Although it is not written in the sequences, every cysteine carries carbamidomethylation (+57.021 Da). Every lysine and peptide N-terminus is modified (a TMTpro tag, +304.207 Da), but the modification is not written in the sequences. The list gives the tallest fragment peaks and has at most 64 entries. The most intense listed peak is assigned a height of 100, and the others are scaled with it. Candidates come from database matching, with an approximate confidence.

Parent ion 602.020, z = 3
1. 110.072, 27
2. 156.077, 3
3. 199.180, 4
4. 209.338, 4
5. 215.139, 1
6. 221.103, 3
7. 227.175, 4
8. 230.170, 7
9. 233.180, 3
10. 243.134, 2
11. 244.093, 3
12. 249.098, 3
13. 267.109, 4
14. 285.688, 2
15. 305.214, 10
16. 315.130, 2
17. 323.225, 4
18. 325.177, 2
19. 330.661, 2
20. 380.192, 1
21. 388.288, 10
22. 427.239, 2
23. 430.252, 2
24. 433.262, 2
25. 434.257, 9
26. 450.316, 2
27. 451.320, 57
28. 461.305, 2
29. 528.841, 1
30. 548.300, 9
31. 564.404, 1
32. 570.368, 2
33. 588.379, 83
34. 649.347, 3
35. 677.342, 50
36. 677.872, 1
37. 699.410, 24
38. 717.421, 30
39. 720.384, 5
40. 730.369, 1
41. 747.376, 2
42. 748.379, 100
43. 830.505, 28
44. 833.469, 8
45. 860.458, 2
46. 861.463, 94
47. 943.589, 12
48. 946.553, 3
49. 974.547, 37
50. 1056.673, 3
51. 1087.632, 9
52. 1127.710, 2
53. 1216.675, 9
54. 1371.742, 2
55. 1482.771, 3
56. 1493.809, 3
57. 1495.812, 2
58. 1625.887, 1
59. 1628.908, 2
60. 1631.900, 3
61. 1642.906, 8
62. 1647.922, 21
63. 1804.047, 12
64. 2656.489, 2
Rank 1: ENEALLLEHK 99%
Monoisotopic mass: 1803.0387 Da | Matched intensity: 86% | Bond coverage: 9 of 9 | Species: Python bivittatus | Order taken from the database: none
Annotation: y1 451.320 | y2 588.379 | y3 717.421 | y4 830.505 | y5 943.589 | y6 1056.673 | y6^2 528.841 | y7 1127.710 | b1 434.257 | b2 548.300 | b3 677.342 | b4 748.379 | b5 861.463 | b6 974.547 | b7 1087.632 | b8 1216.675 | y2-H2O 570.368 | y3-H2O 699.410 | b4-H2O 730.369 | a3 649.347 | a4 720.384 | a5 833.469 | a6 946.553 | precursor 1804.047 | internal LL-CO 199.180 | internal LE-CO 215.139 | internal LL 227.175 | internal LE 243.134 | internal NE 244.093 | internal EH-H2O 249.098 | internal EH 267.109 | internal NEA 315.130 | internal LEH 380.192 | H immonium 110.072 | cleaved tag 305.214

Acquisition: Species: Python bivittatus. Experimental condition: material: heart ventricle tissue; mixed: pooled feeding timepoints (TMT multiplex). Peptides were generated by digestion with trypsin. Mass spectrometer: Q Exactive HF-X. Charge deconvolution was applied to those fragments whose charge was readable.